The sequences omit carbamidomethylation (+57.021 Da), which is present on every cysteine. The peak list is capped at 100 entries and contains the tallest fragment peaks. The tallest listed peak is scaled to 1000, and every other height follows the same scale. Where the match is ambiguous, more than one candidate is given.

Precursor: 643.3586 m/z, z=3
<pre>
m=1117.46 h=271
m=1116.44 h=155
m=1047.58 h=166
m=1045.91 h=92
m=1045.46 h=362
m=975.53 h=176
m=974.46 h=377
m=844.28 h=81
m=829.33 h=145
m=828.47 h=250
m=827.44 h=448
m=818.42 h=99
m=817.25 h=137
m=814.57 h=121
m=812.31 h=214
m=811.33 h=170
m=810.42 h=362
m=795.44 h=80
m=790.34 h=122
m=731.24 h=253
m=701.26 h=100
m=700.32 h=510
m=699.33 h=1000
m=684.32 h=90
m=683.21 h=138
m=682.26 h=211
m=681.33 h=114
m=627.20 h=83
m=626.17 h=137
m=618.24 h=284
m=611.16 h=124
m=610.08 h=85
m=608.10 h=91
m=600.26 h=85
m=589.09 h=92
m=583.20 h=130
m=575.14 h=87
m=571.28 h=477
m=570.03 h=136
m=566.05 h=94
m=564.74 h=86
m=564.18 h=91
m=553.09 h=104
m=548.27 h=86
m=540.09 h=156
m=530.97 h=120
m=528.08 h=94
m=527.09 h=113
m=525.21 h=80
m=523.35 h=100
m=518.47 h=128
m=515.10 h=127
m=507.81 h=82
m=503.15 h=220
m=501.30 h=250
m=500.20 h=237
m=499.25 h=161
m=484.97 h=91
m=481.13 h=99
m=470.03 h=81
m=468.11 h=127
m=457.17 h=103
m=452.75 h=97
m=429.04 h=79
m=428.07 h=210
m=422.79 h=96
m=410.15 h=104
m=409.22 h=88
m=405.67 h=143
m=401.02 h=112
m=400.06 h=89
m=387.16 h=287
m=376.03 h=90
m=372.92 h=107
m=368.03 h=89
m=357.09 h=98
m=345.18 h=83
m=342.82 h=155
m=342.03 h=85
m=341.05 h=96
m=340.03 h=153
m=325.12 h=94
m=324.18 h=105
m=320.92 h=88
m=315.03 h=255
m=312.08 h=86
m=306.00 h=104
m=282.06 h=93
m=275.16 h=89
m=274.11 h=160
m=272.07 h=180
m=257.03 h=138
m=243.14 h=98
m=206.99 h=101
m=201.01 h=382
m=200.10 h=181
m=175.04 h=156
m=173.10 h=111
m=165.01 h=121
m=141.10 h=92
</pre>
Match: AENIEAAIAAFQQALLVR
Posterior probability: 99%
Modified residues: none
Calculated mass: 1927.0527 Da
Error: +0.7 ppm
Share of listed intensity explained: 43%
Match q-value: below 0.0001
Observed mass: 1927.054 Da
Order not fixed by the main ion series: A1-E2, E5-I8
Annotation:
- y1, 175.04
- b2, 201.01
- y2-NH3, 257.03
- y2, 274.11
- b3, 315.03
- y3, 387.16
- b4-H2O, 410.15
- b4, 428.07
- b4 iso1, 429.04
- y4, 500.20
- y9++, 523.35
- b5-NH3, 540.09
- y5, 571.28
- b6-NH3, 611.16
- y6, 699.33
- y6 iso1, 700.32
- b8-NH3, 795.44
- y7-NH3, 810.42
- y7-NH3 iso1, 811.33
- b8, 812.31
- y7, 827.44
- y7 iso1, 828.47
- y8, 974.46
- y8 iso1, 975.53
- y9, 1045.46

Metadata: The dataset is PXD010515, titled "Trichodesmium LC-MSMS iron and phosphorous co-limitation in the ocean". Sample origin: Trichodesmium erythraeum IMS101. Sample conditions: strain: IMS101. Proteins were proteolysed with trypsin. The measurements were made on Orbitrap Fusion. Fragments were measured at unit resolution, so match them within 0.5 m/z.